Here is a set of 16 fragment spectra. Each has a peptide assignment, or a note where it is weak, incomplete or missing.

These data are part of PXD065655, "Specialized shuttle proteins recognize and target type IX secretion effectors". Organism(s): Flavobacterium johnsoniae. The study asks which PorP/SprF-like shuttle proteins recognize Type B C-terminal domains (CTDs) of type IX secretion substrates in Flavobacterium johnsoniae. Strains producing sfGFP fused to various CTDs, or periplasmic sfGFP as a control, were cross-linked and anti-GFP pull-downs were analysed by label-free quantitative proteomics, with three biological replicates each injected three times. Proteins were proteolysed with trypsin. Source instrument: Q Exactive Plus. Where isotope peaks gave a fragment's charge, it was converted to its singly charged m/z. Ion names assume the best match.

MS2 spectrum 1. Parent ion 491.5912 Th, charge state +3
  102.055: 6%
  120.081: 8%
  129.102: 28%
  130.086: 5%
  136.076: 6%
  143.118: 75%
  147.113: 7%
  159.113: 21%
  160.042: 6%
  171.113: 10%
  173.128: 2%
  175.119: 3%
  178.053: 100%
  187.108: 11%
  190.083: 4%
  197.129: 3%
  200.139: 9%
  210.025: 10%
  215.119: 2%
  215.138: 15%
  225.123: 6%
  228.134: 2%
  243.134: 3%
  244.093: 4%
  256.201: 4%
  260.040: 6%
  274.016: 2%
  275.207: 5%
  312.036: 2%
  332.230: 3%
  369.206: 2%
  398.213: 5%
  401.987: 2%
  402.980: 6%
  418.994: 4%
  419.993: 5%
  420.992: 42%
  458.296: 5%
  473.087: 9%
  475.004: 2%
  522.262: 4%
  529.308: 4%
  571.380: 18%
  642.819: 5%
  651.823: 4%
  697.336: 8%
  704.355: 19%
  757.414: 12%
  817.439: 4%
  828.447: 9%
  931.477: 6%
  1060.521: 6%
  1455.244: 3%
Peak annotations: 147.113 y1 +K | 275.207 y2 +K | 704.355 y6 | 817.439 y7 +I | 931.477 y8 +N | 1060.521 y9 +E | 651.823 y11²⁺ +EL | 171.113 b2 +GI | 129.102 y1-H2O | 130.086 y1-NH3 | 187.108 y3-NH3²⁺ | 642.819 y11-H2O²⁺ | 143.118 a2 | 102.055 E immonium
Peptide: GIELENID[Carbamidomethyl]AADKK [0.35]; or GIELENIDAAD[Carbamidomethyl]KK [0.35]; or something unlisted [0.30]
The fragments leave the site open.

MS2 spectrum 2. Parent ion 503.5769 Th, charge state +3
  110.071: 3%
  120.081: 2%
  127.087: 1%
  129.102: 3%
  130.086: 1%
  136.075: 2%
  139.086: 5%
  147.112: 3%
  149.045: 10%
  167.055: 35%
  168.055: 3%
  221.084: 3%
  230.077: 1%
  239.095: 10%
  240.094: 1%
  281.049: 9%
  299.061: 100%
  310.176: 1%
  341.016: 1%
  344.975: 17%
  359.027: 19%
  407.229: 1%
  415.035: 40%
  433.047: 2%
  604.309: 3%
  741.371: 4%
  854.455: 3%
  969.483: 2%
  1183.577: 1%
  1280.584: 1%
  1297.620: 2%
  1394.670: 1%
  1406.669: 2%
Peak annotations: 147.112 y1 +K | 310.176 y2 +Y | 604.309 y4 +FF | 741.371 y5 +H | 854.455 y6 +L | 969.483 y7 +D | 1183.577 y9 +DV | 1297.620 y10 +N | 1394.670 y11 +P | 129.102 y1-H2O | 130.086 y1-NH3 | 1280.584 y10-NH3 | 110.071 H immonium | 120.081 F immonium | 136.075 Y immonium
Peptide: [Carbamidomethyl]-GPNDVDLHFFYK [0.35]; or something unlisted [0.65]

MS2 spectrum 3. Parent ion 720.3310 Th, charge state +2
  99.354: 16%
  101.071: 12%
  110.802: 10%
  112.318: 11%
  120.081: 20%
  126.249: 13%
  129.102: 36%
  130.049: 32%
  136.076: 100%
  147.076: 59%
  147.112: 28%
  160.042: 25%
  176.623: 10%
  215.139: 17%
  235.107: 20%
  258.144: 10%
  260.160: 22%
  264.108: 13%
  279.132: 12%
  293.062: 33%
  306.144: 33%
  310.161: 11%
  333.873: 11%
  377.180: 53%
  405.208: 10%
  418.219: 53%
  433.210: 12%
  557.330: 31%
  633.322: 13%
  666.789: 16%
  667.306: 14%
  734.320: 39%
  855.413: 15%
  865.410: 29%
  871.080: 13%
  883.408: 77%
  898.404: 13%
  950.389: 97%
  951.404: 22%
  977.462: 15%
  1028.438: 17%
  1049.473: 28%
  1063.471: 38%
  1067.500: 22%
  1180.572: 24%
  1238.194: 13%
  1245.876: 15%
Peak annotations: -
Peptide: no peptide assigned

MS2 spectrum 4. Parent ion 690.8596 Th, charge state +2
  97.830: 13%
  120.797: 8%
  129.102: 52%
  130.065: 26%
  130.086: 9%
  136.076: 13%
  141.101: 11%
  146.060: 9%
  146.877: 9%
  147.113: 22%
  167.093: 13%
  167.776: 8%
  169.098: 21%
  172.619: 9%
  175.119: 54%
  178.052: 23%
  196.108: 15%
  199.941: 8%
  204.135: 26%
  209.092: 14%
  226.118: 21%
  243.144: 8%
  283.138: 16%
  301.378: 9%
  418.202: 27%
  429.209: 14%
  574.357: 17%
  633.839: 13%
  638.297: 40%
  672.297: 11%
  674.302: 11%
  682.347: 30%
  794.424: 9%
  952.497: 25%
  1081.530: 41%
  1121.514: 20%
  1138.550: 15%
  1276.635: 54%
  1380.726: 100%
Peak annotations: 147.113 y1 +K | 574.357 y5 | 952.497 y8 +NTY | 633.839 y10²⁺ +KE[Carbamidomethyl] | 243.144 b2 +NK | 429.209 b3 +E[Carbamidomethyl] | 1121.514 b9 | 129.102 y1-H2O | 130.086 y1-NH3 | 226.118 b2-NH3 | 682.347 prec-NH3²⁺ | 136.076 Y immonium
Peptide: NKE[Carbamidomethyl]NTYSLNIK [0.75]; or something unlisted [0.25]

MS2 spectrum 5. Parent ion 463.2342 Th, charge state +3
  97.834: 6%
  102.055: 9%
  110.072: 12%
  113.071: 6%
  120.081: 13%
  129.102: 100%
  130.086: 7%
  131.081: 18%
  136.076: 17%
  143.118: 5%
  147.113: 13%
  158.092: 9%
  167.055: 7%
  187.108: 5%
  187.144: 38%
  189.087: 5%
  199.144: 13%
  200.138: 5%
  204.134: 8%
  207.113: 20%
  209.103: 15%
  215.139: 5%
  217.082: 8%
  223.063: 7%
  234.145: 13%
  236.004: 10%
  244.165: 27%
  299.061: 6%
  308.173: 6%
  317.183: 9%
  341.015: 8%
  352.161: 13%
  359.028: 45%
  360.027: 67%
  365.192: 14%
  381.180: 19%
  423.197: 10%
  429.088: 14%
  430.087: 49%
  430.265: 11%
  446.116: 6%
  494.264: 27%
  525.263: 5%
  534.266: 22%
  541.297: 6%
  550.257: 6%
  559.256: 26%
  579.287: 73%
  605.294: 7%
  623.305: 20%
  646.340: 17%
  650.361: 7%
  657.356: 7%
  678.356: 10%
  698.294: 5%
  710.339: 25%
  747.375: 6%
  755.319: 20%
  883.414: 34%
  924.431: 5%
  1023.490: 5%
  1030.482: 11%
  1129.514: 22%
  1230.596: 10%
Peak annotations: 147.113 y1 +K | 234.145 y2 +S | 381.180 y3 +M[Oxidation] | 494.264 y4 +I | 623.305 y5 +E | 710.339 y6 +S | 924.431 y8 +DV | 365.192 b3 +[Carbamidomethyl]-VAH | 579.287 b5 +VD | 678.356 b6 +V | 130.086 y1-NH3 | 317.183 y3-CH4SO | 430.265 y4-CH4SO | 605.294 y5-H2O | 646.340 y6-CH4SO | 747.375 b7-H2O | 129.102 a1 | 200.138 a2 | 650.361 a6 | 308.173 AHV internal | 352.161 HVD internal | 423.197 AHVD internal | 102.055 E immonium | 110.072 H immonium
Peptide: [Carbamidomethyl]-VAHVDVSEIM[Oxidation]SK [0.35]; or VAH[Carbamidomethyl]VDVSEIM[Oxidation]SK [0.35]; or something unlisted [0.30]
The fragments leave the site open.

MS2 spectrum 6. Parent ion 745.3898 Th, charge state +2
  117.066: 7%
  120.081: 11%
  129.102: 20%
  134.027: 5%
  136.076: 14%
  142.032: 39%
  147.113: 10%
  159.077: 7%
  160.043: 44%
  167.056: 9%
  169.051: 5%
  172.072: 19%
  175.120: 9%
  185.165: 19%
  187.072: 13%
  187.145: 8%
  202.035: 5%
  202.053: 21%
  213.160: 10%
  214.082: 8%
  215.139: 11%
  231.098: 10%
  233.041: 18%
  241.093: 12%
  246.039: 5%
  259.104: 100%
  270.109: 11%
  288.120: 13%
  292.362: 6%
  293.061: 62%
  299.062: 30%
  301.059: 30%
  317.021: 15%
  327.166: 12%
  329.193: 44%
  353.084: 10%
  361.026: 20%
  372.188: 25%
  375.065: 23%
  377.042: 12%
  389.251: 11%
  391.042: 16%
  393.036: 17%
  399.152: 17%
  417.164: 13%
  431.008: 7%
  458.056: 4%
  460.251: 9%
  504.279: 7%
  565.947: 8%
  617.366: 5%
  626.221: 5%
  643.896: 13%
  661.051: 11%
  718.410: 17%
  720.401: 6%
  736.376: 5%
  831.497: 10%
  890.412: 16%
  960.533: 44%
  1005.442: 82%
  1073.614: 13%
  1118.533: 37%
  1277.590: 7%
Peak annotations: 147.113 y1 +K | 389.251 y3 +NK | 504.279 y4 +N[Deamidated] | 617.366 y5 +L | 718.410 y6 +T | 831.497 y7 +I | 960.533 y8 +E | 1073.614 y9 +I | 187.072 b2 +DA | 288.120 b3 +T | 417.164 b4 +E | 129.102 y1-H2O | 270.109 b3-H2O | 399.152 b4-H2O | 159.077 a2 | 736.376 prec-H2O²⁺
Peptide: DATEIEITLN[Deamidated]NKK [0.95]

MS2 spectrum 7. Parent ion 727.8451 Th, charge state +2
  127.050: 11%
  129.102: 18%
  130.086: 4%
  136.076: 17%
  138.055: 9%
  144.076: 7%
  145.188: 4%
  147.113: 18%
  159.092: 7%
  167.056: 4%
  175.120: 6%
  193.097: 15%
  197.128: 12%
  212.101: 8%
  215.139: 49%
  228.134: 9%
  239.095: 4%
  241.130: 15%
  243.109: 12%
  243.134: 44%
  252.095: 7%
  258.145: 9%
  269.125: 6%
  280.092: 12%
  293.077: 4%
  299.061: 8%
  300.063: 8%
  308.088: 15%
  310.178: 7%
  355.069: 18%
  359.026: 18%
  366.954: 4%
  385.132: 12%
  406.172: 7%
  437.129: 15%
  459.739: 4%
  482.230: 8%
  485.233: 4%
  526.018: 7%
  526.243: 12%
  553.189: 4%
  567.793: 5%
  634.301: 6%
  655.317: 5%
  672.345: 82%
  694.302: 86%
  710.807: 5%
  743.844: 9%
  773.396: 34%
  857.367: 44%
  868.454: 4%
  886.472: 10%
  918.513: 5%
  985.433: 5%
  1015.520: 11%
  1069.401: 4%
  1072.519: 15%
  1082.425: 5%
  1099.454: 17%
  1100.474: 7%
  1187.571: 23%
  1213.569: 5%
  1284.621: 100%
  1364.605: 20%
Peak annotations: 147.113 y1 +K | 310.178 y2 +Y | 482.230 y3 +D[Carbamidomethyl] | 694.302 y5 +PD | 857.367 y6 +Y | 985.433 y7 +Q | 1099.454 y8 +N | 243.134 b2 +EL | 129.102 y1-H2O | 130.086 y1-NH3 | 1082.425 y8-NH3 | 215.139 a2 | 385.132 PDD[Carbamidomethyl] internal | 406.172 NQY internal | 136.076 Y immonium
Peptide: ELINQYPDD[Carbamidomethyl]YK [0.65]; or ELINQYPD[Carbamidomethyl]DYK [0.10]; or something unlisted [0.25]
The fragments leave the site open.

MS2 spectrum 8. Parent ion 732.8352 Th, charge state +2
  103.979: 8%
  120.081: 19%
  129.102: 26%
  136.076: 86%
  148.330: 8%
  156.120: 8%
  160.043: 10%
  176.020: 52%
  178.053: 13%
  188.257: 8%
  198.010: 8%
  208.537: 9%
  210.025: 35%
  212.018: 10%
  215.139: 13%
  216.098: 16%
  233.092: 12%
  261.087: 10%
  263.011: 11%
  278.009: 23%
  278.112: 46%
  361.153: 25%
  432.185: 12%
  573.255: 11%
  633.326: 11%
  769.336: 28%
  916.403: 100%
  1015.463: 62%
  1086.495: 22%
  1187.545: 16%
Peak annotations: 769.336 y6 | 916.403 y7 +F | 1015.463 y8 +V | 1086.495 y9 +A | 1187.545 y10 +T | 278.112 b2 +YN | 129.102 y1-H2O | 261.087 b2-NH3 | 361.153 b3-H2O | 432.185 b4-H2O | 216.098 NT internal | 120.081 F immonium | 136.076 Y immonium
Peptide: YNTAVFSD[Carbamidomethyl]EYAK [0.20]; or YNTAVFSDE[Carbamidomethyl]YAK [0.20]; or something unlisted [0.60]
The fragments leave the site open.

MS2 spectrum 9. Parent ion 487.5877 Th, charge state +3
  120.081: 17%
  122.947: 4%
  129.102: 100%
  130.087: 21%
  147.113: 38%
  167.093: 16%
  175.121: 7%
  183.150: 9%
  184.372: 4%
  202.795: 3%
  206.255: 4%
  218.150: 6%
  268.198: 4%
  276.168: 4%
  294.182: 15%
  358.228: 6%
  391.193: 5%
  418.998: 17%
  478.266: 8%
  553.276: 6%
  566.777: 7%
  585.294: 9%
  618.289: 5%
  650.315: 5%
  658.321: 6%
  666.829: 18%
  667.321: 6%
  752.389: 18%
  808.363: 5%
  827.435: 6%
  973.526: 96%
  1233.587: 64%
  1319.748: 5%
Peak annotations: 147.113 y1 +K | 294.182 y2 +F | 752.389 y7 | 566.777 y10²⁺ +GE[Carbamidomethyl]H | 1233.587 y11 +T | 666.829 y12²⁺ +V | 129.102 y1-H2O | 130.087 y1-NH3 | 276.168 y2-H2O | 391.193 y3-NH3 | 658.321 y12-NH3²⁺ | 120.081 F immonium
Peptide: KVTGE[Carbamidomethyl]HSGTVNFK [0.35]; or KVTGEH[Carbamidomethyl]SGTVNFK [0.35]; or something unlisted [0.30]
The fragments leave the site open.

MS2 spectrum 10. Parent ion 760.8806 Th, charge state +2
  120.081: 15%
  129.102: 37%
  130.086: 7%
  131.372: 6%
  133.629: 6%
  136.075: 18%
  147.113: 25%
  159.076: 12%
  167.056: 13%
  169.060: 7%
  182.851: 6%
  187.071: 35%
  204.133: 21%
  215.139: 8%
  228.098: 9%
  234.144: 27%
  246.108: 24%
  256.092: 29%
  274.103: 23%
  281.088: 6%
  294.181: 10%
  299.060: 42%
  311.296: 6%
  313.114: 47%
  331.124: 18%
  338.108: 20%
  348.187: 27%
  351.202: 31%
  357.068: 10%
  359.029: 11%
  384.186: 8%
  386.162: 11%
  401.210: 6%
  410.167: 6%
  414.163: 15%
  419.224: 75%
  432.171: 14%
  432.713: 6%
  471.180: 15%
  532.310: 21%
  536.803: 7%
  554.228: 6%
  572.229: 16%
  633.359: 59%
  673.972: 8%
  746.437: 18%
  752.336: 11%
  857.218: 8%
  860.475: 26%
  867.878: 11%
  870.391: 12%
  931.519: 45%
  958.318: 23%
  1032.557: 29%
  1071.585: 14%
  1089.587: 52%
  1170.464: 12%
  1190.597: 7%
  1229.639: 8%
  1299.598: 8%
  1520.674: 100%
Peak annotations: 147.113 y1 +K | 234.144 y2 +S | 348.187 y3 +N | 419.224 y4 +A | 532.310 y5 +I | 633.359 y6 +T | 746.437 y7 +L | 860.475 y8 +N | 931.519 y9 +A | 1032.557 y10 +T | 1089.587 y11 +G | 187.071 b2 +[Formyl]-SA | 274.103 b3 +S | 331.124 b4 +G | 432.171 b5 +T | 129.102 y1-H2O | 130.086 y1-NH3 | 401.210 y4-H2O | 1071.585 y11-H2O | 1229.639 y13-H2O | 169.060 b2-H2O | 256.092 b3-H2O | 313.114 b4-H2O | 414.163 b5-H2O | 471.180 b6-H2O | 572.229 b7-H2O | 870.391 b10-H2O | 159.076 a2 | 246.108 a3 | 215.139 LT internal
Peptide: [Formyl]-SASGTGTANLTIANSK [0.85]; or S[Formyl]ASGTGTANLTIANSK [0.05]
The fragments leave the site open.

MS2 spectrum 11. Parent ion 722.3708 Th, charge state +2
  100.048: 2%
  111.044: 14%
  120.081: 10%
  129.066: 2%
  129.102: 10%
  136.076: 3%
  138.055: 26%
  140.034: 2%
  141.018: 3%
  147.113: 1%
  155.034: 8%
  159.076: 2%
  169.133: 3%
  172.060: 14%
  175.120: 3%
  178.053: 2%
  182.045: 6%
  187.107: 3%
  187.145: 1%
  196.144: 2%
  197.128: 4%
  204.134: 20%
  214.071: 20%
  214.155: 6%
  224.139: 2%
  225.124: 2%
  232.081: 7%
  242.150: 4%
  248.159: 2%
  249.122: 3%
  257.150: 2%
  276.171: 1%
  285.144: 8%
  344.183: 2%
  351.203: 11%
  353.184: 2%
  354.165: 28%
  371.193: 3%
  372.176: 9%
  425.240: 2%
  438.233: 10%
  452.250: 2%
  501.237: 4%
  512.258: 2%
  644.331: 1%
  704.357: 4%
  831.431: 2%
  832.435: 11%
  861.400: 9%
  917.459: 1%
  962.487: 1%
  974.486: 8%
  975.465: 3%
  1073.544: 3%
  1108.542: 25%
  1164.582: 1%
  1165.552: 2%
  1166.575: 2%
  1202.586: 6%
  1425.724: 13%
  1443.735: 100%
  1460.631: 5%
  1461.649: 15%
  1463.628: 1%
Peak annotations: 147.113 y1 +K | 861.400 y7 | 974.486 y8 +L | 1073.544 y9 +V | 1202.586 y10 +E | 242.150 b2 +QL | 371.193 b3 +E | 129.102 y1-H2O | 224.139 b2-H2O | 225.124 b2-NH3 | 353.184 b3-H2O | 354.165 b3-NH3 | 452.250 b4-H2O | 214.155 a2 | 1443.735 prec
Peptide: QLEVLD[Carbamidomethyl]VNEEAK [0.15]; or QLEVLDVNEE[Carbamidomethyl]AK [0.10]; or QLEVLDVNE[Carbamidomethyl]EAK [0.10]; or something unlisted [0.65]
The fragments leave the site open.

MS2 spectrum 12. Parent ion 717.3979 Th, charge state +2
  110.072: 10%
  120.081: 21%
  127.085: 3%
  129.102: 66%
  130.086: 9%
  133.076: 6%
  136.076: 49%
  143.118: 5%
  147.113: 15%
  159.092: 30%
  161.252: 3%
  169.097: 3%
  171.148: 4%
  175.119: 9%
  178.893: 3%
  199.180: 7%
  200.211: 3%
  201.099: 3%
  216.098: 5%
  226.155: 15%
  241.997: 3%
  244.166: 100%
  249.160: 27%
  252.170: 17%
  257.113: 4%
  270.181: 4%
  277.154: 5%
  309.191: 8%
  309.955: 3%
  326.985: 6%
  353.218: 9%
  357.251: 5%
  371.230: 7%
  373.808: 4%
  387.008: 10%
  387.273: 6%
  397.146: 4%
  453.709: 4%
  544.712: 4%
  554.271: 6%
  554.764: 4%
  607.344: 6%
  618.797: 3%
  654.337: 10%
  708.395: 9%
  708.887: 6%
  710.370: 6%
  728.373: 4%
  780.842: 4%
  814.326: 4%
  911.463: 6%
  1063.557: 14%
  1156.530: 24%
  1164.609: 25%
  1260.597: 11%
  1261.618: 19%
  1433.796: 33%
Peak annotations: 147.113 y1 +K | 244.166 y2 +P | 357.251 y3 +I | 607.344 y5 +YS | 1063.557 y9 | 1164.609 y10 +T | 270.181 b2 +[Formyl]-IK | 371.230 b3 +T | 728.373 b6 +DEI | 129.102 y1-H2O | 130.086 y1-NH3 | 226.155 y2-H2O | 252.170 b2-H2O | 353.218 b3-H2O | 710.370 b6-H2O | 708.395 prec-H2O²⁺ | 708.887 prec-NH3²⁺ | 1433.796 prec | 136.076 Y immonium
Peptide: [Formyl]-IKTDEIVYSIPK [0.90]

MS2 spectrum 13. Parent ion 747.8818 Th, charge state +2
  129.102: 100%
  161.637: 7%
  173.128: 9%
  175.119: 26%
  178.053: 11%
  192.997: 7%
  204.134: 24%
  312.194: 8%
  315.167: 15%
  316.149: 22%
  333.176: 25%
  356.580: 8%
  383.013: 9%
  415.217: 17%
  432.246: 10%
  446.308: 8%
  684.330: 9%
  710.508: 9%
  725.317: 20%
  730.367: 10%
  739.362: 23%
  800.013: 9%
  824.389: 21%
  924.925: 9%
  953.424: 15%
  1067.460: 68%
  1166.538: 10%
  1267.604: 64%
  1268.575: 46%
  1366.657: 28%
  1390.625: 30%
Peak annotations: 175.119 y1 +R | 725.317 y5 | 824.389 y6 +V | 953.424 y7 +E | 1067.460 y8 +N | 1166.538 y9 +V | 1267.604 y10 +T | 1366.657 y11 +V | 312.194 b3-NH3 | 739.362 prec-NH3²⁺ | 315.167 TVN internal
Peptide: KVTVNEVNYTD[Carbamidomethyl]R [0.70]; or something unlisted [0.30]

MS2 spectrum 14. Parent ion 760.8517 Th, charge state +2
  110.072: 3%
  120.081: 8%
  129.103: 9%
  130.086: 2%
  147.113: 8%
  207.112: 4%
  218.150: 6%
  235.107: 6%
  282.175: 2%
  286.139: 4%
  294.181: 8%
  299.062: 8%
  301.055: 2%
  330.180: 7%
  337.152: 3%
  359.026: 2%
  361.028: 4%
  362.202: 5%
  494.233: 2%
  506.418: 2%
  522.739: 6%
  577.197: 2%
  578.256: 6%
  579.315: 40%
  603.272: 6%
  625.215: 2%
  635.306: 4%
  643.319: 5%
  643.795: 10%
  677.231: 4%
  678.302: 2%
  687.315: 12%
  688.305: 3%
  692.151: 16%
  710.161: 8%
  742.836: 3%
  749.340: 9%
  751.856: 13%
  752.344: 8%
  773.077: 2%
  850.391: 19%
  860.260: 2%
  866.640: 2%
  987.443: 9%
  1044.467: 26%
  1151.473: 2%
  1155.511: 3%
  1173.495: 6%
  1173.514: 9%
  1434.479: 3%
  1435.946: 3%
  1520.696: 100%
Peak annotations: 147.113 y1 +K | 218.150 y2 +A | 362.202 y4 +GS | 749.340 y7 +D[Carbamidomethyl]NT | 850.391 y8 +T | 987.443 y9 +H | 494.233 y9²⁺ | 1044.467 y10 +G | 522.739 y10²⁺ | 1173.514 y11 +E | 643.795 y12²⁺ +I | 687.315 y13²⁺ +S | 235.107 b2 +FS | 129.103 y1-H2O | 130.086 y1-NH3 | 1155.511 y11-H2O | 578.256 y11-H2O²⁺ | 678.302 y13-H2O²⁺ | 330.180 b3-H2O | 207.112 a2 | 751.856 prec-H2O²⁺ | 752.344 prec-NH3²⁺ | 1520.696 prec | 110.072 H immonium | 120.081 F immonium
Peptide: FSIEGHTD[Carbamidomethyl]NTGSAK [0.70]; or something unlisted [0.30]

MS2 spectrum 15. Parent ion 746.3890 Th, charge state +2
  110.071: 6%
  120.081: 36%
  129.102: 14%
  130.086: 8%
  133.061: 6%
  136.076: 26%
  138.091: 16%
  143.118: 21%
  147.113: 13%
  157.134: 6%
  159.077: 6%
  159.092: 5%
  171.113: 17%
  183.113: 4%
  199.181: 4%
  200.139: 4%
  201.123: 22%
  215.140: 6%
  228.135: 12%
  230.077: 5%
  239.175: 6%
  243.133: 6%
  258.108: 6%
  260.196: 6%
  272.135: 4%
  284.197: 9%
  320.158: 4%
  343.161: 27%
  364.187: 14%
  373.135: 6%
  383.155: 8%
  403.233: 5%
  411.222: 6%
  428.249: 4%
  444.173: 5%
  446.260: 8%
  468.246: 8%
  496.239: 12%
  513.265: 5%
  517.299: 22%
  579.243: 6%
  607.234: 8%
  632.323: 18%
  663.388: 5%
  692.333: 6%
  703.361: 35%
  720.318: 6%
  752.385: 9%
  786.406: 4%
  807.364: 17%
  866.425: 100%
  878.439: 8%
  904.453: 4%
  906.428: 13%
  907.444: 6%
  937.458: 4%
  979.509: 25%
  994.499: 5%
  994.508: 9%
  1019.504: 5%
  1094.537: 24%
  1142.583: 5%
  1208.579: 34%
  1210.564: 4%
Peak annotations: 147.113 y1 +K | 260.196 y2 +I | 446.260 y3 +E[Carbamidomethyl] | 517.299 y4 +A | 632.323 y5 +D | 703.361 y6 +A | 866.425 y7 +Y | 979.509 y8 +I | 1094.537 y9 +D | 1208.579 y10 +N | 171.113 b2 +GL | 284.197 b3 +L | 513.265 b5 +ND | 129.102 y1-H2O | 130.086 y1-NH3 | 428.249 y3-H2O | 496.239 b5-NH3 | 143.118 a2 | 200.139 LN-CO internal | 228.135 LN internal | 230.077 ND internal | 258.108 AE[Carbamidomethyl] internal | 343.161 LND internal | 373.135 DAE[Carbamidomethyl] internal | 444.173 ADAE[Carbamidomethyl] internal | 136.076 Y immonium
Peptide: GLLNDIYADAE[Carbamidomethyl]IK [0.90]

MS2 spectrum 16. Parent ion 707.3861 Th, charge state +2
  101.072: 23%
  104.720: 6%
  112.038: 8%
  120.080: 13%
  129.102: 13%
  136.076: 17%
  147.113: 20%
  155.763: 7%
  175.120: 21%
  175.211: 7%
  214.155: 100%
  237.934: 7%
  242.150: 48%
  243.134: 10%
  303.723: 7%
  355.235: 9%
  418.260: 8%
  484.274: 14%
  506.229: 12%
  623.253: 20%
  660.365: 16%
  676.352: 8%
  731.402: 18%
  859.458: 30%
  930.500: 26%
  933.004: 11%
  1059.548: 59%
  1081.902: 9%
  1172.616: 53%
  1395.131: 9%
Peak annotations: 175.120 y1 +R | 660.365 y6 | 731.402 y7 +A | 859.458 y8 +Q | 930.500 y9 +A | 1059.548 y10 +E | 1172.616 y11 +I | 242.150 b2 +[Carbamidomethyl]-AI | 355.235 b3 +I | 484.274 b4 +E | 101.072 a1 | 214.155 a2 | 243.134 IE internal
Peptide: [Carbamidomethyl]-AIIEAQAAAETIR [0.65]; or something unlisted [0.35]